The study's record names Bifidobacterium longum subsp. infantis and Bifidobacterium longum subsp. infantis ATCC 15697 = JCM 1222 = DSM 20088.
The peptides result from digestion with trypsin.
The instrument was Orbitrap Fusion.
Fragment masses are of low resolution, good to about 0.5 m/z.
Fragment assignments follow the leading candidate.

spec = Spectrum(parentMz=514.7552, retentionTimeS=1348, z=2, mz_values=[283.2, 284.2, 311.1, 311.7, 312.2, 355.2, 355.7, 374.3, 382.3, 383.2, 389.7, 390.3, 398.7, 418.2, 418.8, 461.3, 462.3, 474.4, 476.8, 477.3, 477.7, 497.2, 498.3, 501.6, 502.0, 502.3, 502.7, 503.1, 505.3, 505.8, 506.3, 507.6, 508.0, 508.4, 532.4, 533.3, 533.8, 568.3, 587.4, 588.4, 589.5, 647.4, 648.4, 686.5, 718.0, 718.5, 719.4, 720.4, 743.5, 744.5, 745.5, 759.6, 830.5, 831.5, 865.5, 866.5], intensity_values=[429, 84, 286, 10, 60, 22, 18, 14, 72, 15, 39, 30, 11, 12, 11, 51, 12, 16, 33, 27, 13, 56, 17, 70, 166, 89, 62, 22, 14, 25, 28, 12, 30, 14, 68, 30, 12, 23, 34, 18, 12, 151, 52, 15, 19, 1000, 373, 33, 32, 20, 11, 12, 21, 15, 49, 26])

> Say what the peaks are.
  461.3 y(4)
  532.4 y(5)
  647.4 y(6)
  718.5 y(7)
  311.1 b(2)
  382.3 b(3)
  497.2 b(4)
  568.3 b(5)
  283.2 a(2)
  505.8 precursor-H2O 2+
  383.2 b(3) isotope
  462.3 y(4) isotope
  498.3 b(4) isotope
  533.3 y(5) isotope
  648.4 y(6) isotope
  719.4 y(7) isotope

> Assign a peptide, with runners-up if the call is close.
1) YFADASNLK, secure, 99%

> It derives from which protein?
Extracellular solute-binding protein, family 5 (Blon_0870, B7GQ90, Bifidobacterium longum), residues 237 to 245.

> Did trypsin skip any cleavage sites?
No missed sites.

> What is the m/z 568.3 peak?
The peak at m/z 568.3 is b(5): the first 5 residues (YFADA), charge 1+.

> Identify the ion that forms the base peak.
m/z 718.5 is labelled y(7), which refers to the last 7 residues (ADASNLK), charge 1+.